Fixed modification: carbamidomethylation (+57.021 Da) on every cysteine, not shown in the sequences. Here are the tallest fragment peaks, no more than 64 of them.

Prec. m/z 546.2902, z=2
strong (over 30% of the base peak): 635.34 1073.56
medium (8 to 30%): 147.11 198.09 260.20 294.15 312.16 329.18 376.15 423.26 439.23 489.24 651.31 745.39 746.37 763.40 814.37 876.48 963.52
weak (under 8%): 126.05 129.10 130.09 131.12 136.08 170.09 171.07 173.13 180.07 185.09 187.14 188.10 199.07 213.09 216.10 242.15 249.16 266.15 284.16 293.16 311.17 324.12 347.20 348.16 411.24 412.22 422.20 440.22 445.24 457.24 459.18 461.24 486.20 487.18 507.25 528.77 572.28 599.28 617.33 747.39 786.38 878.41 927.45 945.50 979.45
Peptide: QSLQPDYIK 99%
PTMs: none
Formula: C49H78N12O16
Calculated mass: 1090.5659 Da
Error: -0.0 ppm
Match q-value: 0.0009
Protein: RNA helicase (LOC101506463, A0A3Q7YDJ6)
Protein positions: 622-630
Neutral mass: 1090.566 Da
Order not shown by the fragments: P5-D6
What each peak is: 129.10 [y1-H2O], 130.09 [y1-NH3], 136.08 [imm Y], 147.11 [y1], 185.09 [int. PD-CO], 188.10 [a2], 198.09 [b2-H2O], 199.07 [b2-NH3], 213.09 [int. PD], 216.10 [b2], 242.15 [int. LQ], 260.20 [y2], 311.17 [b3-H2O], 312.16 [b3-NH3], 329.18 [b3], 376.15 [int. PDY], 423.26 [y3], 439.23 [b4-H2O], 457.24 [b4], 489.24 [int. PDYI], 617.33 [y5-H2O], 635.34 [y5], 651.31 [b6-H2O], 745.39 [y6-H2O], 746.37 [y6-NH3], 763.40 [y6], 814.37 [b7-H2O], 876.48 [y7], 927.45 [b8-H2O], 945.50 [y8-H2O], 963.52 [y8]

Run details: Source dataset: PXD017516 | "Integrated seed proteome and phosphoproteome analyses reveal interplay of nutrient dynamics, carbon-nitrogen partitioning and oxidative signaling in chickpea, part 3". In terms of species, the sample is from Cicer arietinum. Sample conditions: material: seed; extract: TiO2 phosphopeptide enrichment. The proteins had been digested by trypsin. MS used: TripleTOF 6600.